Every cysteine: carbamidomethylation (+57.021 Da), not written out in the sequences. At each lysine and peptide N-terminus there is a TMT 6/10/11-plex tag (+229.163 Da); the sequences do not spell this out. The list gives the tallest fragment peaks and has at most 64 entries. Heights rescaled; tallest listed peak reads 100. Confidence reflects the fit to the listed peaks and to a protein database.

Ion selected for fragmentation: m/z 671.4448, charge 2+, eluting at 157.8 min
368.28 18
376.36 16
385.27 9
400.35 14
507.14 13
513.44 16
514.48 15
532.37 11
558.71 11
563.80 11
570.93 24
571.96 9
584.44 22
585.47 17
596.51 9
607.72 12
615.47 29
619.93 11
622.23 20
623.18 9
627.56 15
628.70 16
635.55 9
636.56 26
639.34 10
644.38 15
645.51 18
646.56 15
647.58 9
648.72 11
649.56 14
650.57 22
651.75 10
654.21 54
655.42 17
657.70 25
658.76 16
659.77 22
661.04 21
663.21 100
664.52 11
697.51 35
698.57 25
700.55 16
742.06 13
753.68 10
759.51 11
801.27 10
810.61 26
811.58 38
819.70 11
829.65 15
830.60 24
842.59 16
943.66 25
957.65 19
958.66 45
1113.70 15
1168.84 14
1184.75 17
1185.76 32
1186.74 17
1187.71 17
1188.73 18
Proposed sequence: GLLALLFPLR
Probability correct: 99%
Monoisotopic mass: 1340.8747 Da | Cleavages seen: 6 of 9 | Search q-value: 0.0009 | From protein: Myotubularin-related protein 5 (SBF1, O95248) | Location: 253-262 | Species: Homo sapiens | Observed mass: 1340.875 Da
Peak labels: 697.51 -> b5, 810.61 -> b6, 584.44 -> b4, 957.65 -> b7, 368.28 -> y3-NH3, 645.51 -> y5, 513.44 -> b3, 829.65 -> y7, 400.35 -> b2, 532.37 -> y4, 385.27 -> y3

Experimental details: This sample is of Homo sapiens origin. The enzyme used for digestion was trypsin. MS instrument: Orbitrap Fusion Lumos | fragmentation: CID. Fragment masses are of low resolution, good to about 0.5 m/z.